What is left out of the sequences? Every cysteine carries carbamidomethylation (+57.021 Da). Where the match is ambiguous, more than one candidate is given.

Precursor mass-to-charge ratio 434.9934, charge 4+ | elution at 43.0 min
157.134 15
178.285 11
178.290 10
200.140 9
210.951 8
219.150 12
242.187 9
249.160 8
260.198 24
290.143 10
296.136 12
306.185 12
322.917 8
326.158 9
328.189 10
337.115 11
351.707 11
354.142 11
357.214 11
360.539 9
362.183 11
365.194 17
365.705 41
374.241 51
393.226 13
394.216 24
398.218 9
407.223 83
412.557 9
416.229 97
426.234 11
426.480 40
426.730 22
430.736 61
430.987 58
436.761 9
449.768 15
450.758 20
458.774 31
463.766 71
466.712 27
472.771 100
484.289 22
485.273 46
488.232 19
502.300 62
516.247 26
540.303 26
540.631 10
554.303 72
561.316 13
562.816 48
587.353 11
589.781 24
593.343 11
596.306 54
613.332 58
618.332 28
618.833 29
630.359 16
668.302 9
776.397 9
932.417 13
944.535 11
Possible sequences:
1) TGHALLHTLYQQNLK (firm, 99%)
Calculated monoisotopic mass: 1735.9370 Da | Precursor error: +4.3 ppm | Explained intensity: 60% | Protein's organism: Escherichia coli | Residues whose order the peaks leave open: T1-H3, A4-L6, L14-K15
Annotated peaks: 242.187 = y2-H2O | 260.198 = y2 | 296.136 = b3 | 357.214 = y3-NH3 | 365.705 = b7 2+ | 374.241 = y3 | 407.223 = b8-H2O 2+ | 412.557 = b11 3+ | 416.229 = b8 2+ | 430.736 = precursor-NH3 4+ | 430.987 = precursor-NH3 4+ iso1 | 463.766 = b9-H2O 2+ | 472.771 = b9 2+ | 484.289 = y4-H2O | 485.273 = y4-NH3 | 502.300 = y4 | 554.303 = b10 2+ | 593.343 = b6 | 613.332 = y5-NH3 | 618.332 = b11 2+ | 618.833 = b11 2+ iso1 | 630.359 = y5 | 776.397 = y6-NH3 | 944.535 = b9

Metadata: Material from Escherichia coli was analysed. Sample details: fraction: peptide SEC fraction 10. Protease used: trypsin. Precursors were fragmented using HCD; instrument: Orbitrap Fusion Lumos.